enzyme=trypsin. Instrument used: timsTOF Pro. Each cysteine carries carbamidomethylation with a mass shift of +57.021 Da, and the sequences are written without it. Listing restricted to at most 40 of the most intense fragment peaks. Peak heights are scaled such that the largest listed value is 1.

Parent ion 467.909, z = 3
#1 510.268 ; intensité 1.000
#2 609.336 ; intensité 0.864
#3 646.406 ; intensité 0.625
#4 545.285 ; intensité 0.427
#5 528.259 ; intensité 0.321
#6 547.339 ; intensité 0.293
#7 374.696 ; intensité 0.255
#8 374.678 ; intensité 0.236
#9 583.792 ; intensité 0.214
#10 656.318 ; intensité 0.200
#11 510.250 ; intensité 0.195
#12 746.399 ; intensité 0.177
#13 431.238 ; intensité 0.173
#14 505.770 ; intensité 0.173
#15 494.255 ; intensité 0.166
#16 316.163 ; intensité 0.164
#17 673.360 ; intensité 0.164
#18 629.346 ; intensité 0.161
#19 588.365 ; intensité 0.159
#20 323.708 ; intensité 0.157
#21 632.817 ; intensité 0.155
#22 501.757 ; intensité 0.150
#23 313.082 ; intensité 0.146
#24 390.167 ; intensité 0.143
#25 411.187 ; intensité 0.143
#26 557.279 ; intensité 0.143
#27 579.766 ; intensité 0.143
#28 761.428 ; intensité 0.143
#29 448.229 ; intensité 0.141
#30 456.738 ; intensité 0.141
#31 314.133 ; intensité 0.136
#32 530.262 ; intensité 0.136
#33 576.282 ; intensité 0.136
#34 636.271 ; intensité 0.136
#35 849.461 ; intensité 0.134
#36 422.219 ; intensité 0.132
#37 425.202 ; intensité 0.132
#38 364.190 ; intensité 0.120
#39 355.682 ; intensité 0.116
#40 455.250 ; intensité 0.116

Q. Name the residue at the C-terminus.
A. Arginine, written R.

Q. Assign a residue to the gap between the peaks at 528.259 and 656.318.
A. It works out to 128.059, which fits glutamine (Q) (residue mass 128.059).

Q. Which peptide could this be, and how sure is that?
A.
  HVYGAQHVTYAR	confident, 99%

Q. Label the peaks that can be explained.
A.
- 510.27: y(4)
- 609.34: y(5)
- 746.40: y(6)
- 501.76: y(9) 2+
- 632.82: y(11) 2+
- 422.22: y(11) 3+
- 528.26: b(5)
- 656.32: b(6)
- 510.25: b(5)-H2O
- 364.19: int VTY